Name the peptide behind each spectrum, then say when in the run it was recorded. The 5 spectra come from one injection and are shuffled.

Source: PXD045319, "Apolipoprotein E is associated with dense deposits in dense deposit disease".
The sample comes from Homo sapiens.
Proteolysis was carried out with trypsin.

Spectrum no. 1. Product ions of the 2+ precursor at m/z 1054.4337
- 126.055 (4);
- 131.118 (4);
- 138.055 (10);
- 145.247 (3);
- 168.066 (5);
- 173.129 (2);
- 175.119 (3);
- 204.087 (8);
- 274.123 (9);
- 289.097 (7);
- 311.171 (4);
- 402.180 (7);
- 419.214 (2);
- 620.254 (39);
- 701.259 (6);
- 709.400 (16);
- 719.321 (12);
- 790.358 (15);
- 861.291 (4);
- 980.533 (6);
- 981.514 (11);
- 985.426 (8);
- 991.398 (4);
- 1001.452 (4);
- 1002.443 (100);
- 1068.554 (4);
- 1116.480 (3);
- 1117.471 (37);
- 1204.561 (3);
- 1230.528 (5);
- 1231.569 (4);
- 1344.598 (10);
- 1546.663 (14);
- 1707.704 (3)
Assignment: LC[+57.0215]QC[+57.0215]SDNIDPN[+0.9840]AVGNC[+57.0215]NR, 98%
Identified fragments: 1002.443 [y9], 620.254 [y5], 1117.471 [y10], 790.358 [y7], 1546.663 [y14], 719.321 [y6], 1344.598 [y12], 274.123 [b2], 985.426 [y9-NH3], 402.180 [b3], 289.097 [C[+57.0215]Q internal], 991.398 [b8], 861.291 [b7-NH3], 175.119 [y1]
RT (min): 24.3

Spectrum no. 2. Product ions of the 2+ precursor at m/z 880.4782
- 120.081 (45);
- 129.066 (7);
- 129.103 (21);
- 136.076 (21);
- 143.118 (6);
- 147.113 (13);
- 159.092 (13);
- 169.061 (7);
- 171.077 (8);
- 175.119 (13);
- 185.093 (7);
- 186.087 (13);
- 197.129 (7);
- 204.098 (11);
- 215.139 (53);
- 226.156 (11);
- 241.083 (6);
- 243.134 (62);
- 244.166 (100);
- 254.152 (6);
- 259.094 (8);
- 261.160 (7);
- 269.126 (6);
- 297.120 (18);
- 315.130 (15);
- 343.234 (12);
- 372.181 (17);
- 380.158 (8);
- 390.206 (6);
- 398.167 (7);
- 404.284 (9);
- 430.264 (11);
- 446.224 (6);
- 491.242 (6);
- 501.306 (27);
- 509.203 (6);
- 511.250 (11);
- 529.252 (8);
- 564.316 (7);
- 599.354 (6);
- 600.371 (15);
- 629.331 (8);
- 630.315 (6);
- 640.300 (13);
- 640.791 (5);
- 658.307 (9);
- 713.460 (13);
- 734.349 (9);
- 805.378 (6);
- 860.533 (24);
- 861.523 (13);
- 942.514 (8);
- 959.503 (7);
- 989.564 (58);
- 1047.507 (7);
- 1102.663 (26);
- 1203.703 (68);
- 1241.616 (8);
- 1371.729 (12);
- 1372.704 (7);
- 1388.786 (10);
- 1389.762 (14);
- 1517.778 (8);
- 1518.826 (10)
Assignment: LQ[+0.9840]EGQTLEFLVASVPK, 99%
Identified fragments: 244.166 [y2], 1203.703 [y11], 243.134 [b2], 989.564 [y9], 215.139 [a2], 120.081 [imm F], 501.306 [y5], 1102.663 [y10], 860.533 [y8], 129.103 [y1-H2O], 297.120 [EGQ-H2O internal], 372.181 [b3], 600.371 [y6], 315.130 [EGQ internal], 640.300 [b6-H2O], 147.113 [y1], 186.087 [GQ internal], 713.460 [y7], 343.234 [y3], 1371.729 [y13-NH3], 226.156 [y2-H2O], 430.264 [y4], 1388.786 [y13], 658.307 [b6], 259.094 [Q[+0.9840]E internal], 261.160 [FL internal], 197.129 [VP internal], 1047.507 [b9], 390.206 [LEF internal], 630.315 [a6], 241.083 [Q[+0.9840]E-H2O internal]
RT (min): 72.3

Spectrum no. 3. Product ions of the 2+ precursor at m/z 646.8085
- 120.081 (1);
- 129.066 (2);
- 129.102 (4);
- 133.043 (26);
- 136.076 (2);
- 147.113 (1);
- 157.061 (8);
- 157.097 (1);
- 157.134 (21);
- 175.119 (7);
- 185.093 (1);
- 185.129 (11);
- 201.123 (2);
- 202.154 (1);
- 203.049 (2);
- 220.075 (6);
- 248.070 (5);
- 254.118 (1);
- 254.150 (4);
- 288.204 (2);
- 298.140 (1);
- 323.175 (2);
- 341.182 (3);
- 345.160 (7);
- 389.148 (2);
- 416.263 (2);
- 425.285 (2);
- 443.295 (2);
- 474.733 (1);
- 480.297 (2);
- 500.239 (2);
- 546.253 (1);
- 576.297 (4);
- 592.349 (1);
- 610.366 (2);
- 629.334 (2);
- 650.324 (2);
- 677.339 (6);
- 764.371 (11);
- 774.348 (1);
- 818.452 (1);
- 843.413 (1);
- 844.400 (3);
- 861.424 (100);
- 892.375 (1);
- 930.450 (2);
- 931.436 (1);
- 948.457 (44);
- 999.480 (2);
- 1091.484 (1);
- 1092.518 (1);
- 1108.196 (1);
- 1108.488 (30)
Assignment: ALC[+57.0215]SPSTC[+57.0215]QLR, 99%
Identified fragments: 861.424 [y7], 948.457 [y8], 1108.488 [y9], 133.043 [imm C(cam)], 157.134 [a2], 764.371 [y6], 185.129 [b2], 345.160 [b3], 175.119 [y1], 220.075 [C[+57.0215]S-CO internal], 677.339 [y5], 248.070 [C[+57.0215]S internal], 576.297 [y4], 844.400 [y7-NH3], 930.450 [y8-H2O], 288.204 [y2], 416.263 [y3], 474.733 [y8++], 157.097 [SP-CO internal], 931.436 [y8-NH3], 185.093 [SP internal], 843.413 [y7-H2O]
RT (min): 21.8

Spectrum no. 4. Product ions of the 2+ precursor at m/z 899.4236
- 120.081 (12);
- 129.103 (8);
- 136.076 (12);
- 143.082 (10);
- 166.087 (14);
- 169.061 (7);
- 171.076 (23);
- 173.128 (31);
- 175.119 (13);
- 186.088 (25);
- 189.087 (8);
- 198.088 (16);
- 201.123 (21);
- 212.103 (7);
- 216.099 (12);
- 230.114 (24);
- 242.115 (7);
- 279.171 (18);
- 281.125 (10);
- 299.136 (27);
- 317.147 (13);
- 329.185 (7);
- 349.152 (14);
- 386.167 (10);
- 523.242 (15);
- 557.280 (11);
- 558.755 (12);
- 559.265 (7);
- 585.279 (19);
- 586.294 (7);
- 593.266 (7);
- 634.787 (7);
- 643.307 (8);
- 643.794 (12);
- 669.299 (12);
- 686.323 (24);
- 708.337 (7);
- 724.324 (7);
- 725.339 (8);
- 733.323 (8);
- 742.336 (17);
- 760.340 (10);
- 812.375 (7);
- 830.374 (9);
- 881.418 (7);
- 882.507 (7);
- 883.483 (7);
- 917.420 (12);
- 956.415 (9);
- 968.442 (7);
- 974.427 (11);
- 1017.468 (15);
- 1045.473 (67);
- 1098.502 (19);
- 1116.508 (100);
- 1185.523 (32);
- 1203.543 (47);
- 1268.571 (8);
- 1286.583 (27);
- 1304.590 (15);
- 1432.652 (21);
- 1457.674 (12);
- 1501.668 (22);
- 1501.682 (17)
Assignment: GQYVHTGSSGAASTQSLF, 99%
Identified fragments: 1116.508 [b12], 1045.473 [b11], 1203.543 [b13], 1185.523 [b13-H2O], 173.128 [SL-CO internal], 1286.583 [b14-H2O], 299.136 [STQ-H2O internal], 186.088 [b2], 686.323 [b6], 230.114 [TQ internal], 171.076 [ST-H2O internal], 1501.668 [b16-H2O], 201.123 [SL internal], 1432.652 [b15], 585.279 [b5], 1098.502 [b12-H2O], 279.171 [y2], 198.088 [QS-H2O internal], 523.242 [b11++], 1304.590 [b14], 166.087 [y1], 349.152 [b3], 317.147 [STQ internal], 669.299 [b6-NH3], 216.099 [QS internal], 917.420 [b9], 558.755 [b12++], 643.794 [b14-H2O++], 120.081 [imm F], 136.076 [imm Y], 974.427 [b10], 557.280 [a5], 143.082 [AA internal], 760.340 [b16++], 956.415 [b10-H2O], 830.374 [b8], 189.087 [ST internal], 593.266 [b13-H2O++], 212.103 [TQ-H2O internal], 329.185 [QSL internal], 812.375 [b8-H2O], 169.061 [b2-NH3]
RT (min): 38.2

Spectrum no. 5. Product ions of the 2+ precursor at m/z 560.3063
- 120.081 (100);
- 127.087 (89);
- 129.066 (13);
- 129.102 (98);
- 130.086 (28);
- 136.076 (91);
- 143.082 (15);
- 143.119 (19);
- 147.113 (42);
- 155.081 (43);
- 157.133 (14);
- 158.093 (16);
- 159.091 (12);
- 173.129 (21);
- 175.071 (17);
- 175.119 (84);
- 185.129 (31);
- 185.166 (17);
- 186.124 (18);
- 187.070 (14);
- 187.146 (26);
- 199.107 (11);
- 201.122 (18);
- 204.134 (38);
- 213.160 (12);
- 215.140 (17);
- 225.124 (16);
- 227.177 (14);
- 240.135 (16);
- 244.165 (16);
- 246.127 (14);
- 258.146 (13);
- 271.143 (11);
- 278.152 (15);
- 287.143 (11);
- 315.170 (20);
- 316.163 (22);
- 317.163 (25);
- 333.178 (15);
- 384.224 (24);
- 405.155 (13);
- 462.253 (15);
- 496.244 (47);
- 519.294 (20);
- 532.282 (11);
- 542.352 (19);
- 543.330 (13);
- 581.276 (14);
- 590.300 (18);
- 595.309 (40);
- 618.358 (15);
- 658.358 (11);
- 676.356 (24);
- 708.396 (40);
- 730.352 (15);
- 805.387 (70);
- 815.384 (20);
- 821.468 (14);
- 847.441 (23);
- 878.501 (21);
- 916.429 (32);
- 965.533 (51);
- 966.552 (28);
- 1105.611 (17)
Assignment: GPSGLLVYQ[+0.9840]GK, 99%
Identified fragments: 129.102 [y1-H2O], 136.076 [imm Y], 127.087 [a2], 965.533 [y9], 496.244 [y4], 155.081 [b2], 147.113 [y1], 708.396 [y6], 595.309 [y5], 204.134 [y2], 130.086 [y1-NH3], 878.501 [y8], 186.124 [y2-H2O], 240.135 [SGL-H2O internal], 333.178 [y3], 821.468 [y7], 258.146 [SGL internal]
RT (min): 36.2